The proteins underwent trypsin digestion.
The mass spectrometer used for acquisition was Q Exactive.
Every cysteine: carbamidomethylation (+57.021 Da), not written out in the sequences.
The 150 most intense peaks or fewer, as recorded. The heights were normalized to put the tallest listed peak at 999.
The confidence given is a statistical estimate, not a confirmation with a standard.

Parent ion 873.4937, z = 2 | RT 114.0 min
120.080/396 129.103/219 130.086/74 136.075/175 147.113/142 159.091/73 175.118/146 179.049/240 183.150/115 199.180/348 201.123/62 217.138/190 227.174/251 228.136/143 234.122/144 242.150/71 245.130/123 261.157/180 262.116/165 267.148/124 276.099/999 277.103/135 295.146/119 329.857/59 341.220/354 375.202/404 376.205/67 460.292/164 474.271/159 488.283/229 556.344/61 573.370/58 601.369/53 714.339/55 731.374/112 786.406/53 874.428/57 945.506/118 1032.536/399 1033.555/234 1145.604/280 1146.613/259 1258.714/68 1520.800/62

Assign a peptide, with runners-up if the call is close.
  ILNFLLSTLQENVNK [confident]

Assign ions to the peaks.
LNF internal (375.20); y9 (1032.54); imm. F (120.08); b3 (341.22); a2 (199.18); y10 (1145.60); y10 iso1 (1146.61); b2 (227.17); b4 (488.28); y1-H2O (129.10); y2 (261.16); a4 (460.29); y4 (474.27); LN internal (228.14); y1 (147.11); y8 (945.51); y6 (731.37); y1-NH3 (130.09); LQ internal (242.15); y11 (1258.71); LNF internal iso1 (376.21); LS internal (201.12); y6-NH3 (714.34); b5 (601.37)

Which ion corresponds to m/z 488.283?
m/z: 488.283 | Ion: b4 | Description: the first 4 residues (ILNF), charge 1+

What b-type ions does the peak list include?
b2, b3, b4 and b5.

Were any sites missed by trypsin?
The peptide contains none.

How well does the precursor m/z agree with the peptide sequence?
+0.3 ppm, based on a calculated m/z of 873.4934.